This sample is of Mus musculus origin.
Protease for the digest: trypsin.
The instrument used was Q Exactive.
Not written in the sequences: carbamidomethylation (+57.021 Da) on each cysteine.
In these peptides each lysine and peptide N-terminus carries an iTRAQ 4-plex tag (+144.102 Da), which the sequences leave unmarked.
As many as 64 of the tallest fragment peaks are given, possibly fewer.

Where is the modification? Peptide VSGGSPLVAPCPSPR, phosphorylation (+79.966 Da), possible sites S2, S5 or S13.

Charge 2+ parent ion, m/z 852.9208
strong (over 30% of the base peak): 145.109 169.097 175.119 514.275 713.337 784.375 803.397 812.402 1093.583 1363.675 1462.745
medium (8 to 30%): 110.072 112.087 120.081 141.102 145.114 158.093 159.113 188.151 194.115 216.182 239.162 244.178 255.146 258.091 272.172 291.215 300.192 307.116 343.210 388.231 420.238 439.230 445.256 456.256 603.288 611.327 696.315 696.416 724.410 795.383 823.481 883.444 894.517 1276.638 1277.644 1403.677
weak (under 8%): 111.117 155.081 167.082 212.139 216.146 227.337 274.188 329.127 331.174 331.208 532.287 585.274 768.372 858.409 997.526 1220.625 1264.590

The ion evidence from b2 at 331.208, b3 at 388.231 and b4 at 445.256 matches a modified S5 and not a modification on S2. y6 at 713.337, y7 at 784.375 and y10 at 1093.583: consistent with S5, not with S13. The site of modification is S5; the peptide is VSGGS[+79.9663]PLVAPCPSPR.

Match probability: 99%
Marked peaks:
112.087	imm(R-NH3)
141.102	internal AP-CO
145.109	whole tag
158.093	y1-NH3
169.097	internal AP
175.119	y1
216.182	a1
244.178	b1
255.146	y2-NH3
258.091	internal PC
272.172	y2
329.127	internal APC
331.208	b2
388.231	b3
439.230	y4-NH3
445.256	b4
456.256	y4
514.275	b5-H3PO4
611.327	b6-H3PO4
696.315	y6-NH3
713.337	y6
724.410	b7-H3PO4
784.375	y7
823.481	b8-H3PO4
883.444	y8
894.517	b9-H3PO4
1093.583	y10
1276.638	y13-H3PO4
1363.675	y14-H3PO4